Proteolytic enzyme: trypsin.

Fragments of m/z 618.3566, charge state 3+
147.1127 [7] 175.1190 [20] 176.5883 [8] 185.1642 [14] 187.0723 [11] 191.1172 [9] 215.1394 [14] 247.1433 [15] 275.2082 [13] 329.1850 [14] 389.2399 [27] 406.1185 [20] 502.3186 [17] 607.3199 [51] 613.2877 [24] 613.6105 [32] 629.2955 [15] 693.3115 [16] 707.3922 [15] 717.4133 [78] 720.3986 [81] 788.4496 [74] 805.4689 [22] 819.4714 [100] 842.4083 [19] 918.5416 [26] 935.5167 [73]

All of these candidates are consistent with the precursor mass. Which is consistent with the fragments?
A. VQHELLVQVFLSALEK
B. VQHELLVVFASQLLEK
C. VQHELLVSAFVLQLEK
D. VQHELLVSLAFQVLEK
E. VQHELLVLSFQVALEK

Answer: B
b and y ions matched to peaks: 5 for A, 10 for B, 5 for C, 5 for D and 5 for E.

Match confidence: secure
Peak identities:
- y1, 147.1127
- int(VF), 247.1433
- y3, 389.2399
- y4, 502.3186
- b5, 607.3199
- y6, 717.4133
- b6, 720.3986
- y7, 788.4496
- b7, 819.4714
- b8, 918.5416
- y8, 935.5167